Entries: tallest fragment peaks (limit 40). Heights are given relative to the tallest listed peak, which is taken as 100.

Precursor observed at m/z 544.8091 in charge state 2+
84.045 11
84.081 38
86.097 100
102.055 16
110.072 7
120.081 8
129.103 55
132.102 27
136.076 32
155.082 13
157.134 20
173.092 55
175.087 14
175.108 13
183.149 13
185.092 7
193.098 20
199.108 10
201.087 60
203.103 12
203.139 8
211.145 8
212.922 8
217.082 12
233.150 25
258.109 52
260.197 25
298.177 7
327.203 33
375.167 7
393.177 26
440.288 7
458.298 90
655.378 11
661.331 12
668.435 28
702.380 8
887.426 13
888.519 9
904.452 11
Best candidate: AEGYPIPTKL (very likely)
Molecular formula: C51H81N11O15
Calculated mass: 1087.5914 Da
Mass error: +11.3 ppm
Backbone bonds with an ion: 6 of 9
Observed mass: 1087.604 Da
Interpreted peaks:
- 86.097: imm(L/I)
- 458.298: y4
- 201.087: b2
- 173.092: a2
- 258.109: b3
- 84.081: imm(K-NH3)
- 327.203: internal PTK
- 136.076: imm(Y)
- 668.435: y6
- 132.102: y1
- 260.197: y2
- 102.055: imm(E)
- 183.149: internal PI-CO
- 84.045: imm(E-H2O)
- 199.108: internal PT
- 888.519: y8
- 211.145: internal PI
- 440.288: y4-H2O

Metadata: The biological source of the sample is Homo sapiens. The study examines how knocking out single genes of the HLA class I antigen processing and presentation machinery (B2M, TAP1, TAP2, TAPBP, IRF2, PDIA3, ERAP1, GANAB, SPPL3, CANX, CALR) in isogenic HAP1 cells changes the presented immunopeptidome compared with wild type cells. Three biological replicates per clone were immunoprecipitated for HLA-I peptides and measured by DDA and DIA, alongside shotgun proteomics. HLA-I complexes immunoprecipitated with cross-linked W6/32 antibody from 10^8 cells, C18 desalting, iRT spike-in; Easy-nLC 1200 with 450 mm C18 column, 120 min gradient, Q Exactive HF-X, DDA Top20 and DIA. Protease: none. The experiment used HCD for fragmentation.